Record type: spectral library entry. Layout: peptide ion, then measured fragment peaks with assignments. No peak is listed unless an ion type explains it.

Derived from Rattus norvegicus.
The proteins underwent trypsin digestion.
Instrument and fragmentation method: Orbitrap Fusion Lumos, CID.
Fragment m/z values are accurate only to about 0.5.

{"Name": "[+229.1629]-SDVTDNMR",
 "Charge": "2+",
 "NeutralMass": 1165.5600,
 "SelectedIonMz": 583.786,
 "mz": [420.17,432.25,531.21,574.89,735.38,747.38,748.24,850.38,861.40,992.42],
 "intensity": [85,34,16,49,55,100,7,7,16,10],
 "ann": ["y3","b2","b3","precursor-H2O²⁺","y6","b5","b5 M+1","y7","b6","b7"]}
Estimated confidence: near certain, 99%

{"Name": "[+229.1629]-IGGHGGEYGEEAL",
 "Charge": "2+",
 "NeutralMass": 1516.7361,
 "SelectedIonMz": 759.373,
 "mz": [419.27,500.80,529.24,593.98,651.36,658.40,681.30,693.88,708.36,750.37,837.42,924.36,1000.56,1057.53,1186.64],
 "intensity": [3,7,5,35,2,75,4,100,2,14,11,2,11,4,5],
 "ann": ["b7²⁺","b8²⁺","b9²⁺","b10²⁺","b5","b11²⁺","y6","b12²⁺","b6","precursor-H2O²⁺","b7","y9","b8","b9","b10"]}
Estimated confidence: near certain, 99%

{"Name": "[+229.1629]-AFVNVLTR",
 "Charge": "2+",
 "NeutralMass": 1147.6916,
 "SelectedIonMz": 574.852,
 "mz": [301.20,448.34,547.27,565.82,602.42,661.38,701.39,760.45,848.52,873.49,974.58],
 "intensity": [22,21,16,100,17,58,30,71,50,50,32],
 "ann": ["b1","b2","b3","precursor-H2O²⁺","y5","b4","y6","b5","y7","b6","b7"]}
Estimated confidence: near certain, 99%

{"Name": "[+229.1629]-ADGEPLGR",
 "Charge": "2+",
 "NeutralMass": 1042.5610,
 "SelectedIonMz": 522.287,
 "mz": [175.20,301.21,416.21,425.17,442.23,473.16,513.25,574.24,602.24,603.05,628.29,812.39,869.42],
 "intensity": [6,9,63,6,84,11,100,18,97,6,66,21,18],
 "ann": ["y1","b1","b2","y4-NH3","y4","b3","precursor-H2O²⁺","a4","b4","b4 M+1","y6","b6","b7"]}
Estimated confidence: near certain, 99%